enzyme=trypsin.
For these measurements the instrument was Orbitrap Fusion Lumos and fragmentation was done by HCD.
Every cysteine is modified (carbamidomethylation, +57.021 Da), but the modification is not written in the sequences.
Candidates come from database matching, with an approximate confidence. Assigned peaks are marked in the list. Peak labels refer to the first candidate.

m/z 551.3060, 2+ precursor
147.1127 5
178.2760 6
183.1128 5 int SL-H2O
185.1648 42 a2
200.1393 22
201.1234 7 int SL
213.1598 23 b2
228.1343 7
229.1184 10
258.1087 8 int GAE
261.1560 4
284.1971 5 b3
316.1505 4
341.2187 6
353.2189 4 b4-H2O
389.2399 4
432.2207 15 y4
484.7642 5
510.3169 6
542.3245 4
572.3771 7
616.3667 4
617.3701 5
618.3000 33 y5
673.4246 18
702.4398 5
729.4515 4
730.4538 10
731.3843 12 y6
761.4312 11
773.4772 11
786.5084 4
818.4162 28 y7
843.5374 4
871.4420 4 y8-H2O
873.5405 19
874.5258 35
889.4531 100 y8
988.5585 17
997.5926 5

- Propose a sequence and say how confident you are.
  LVASLWGAER
Chance of being right: 0.99
Probable second peptide in the scan: NLTATLVLEK, 2+, precursor 551.33. Ions: y1 147.1127, b2 228.1343, y3 389.2399, y6 702.4398, y7 773.4772, y8 874.5258